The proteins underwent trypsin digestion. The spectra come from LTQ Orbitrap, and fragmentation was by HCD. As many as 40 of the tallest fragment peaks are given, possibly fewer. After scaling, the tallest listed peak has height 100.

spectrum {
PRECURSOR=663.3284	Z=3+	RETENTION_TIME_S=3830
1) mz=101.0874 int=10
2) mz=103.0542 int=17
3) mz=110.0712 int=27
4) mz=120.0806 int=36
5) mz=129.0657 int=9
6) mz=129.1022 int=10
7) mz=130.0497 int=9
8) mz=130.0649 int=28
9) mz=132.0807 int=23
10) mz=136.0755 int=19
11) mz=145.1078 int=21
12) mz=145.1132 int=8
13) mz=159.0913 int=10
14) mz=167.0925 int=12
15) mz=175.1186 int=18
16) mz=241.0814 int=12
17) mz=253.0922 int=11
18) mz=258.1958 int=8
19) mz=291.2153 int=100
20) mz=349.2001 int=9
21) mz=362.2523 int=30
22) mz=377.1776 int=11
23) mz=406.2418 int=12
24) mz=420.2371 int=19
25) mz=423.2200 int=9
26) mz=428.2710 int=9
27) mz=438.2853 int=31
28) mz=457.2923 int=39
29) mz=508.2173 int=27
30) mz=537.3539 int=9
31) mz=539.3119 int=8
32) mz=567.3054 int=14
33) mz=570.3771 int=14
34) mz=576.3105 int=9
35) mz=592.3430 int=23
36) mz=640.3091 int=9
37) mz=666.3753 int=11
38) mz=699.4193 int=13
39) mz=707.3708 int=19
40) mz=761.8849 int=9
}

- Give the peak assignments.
  291.2153: y1 | 406.2418: y2 | 592.3430: y4 | 707.3708: y5 | 349.2001: b2 | 420.2371: b3 | 567.3054: b4 | 666.3753: b5 | 539.3119: a4 | 110.0712: immonium H | 120.0806: immonium F | 145.1078: cleaved tag

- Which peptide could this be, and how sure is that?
  1) [iTRAQ4plex]-GFAFVTFDDHDSVDK[iTRAQ4plex]: 99%

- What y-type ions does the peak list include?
  y1, y2, y4 and y5.

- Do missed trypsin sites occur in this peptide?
  It has none.

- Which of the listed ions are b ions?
  b2, b3, b4 and b5.

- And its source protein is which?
  Heterogeneous nuclear ribonucleoprotein A1 (HNRNPA1, P09651), residues 147 to 161 (other genes whose proteins hold it: 2).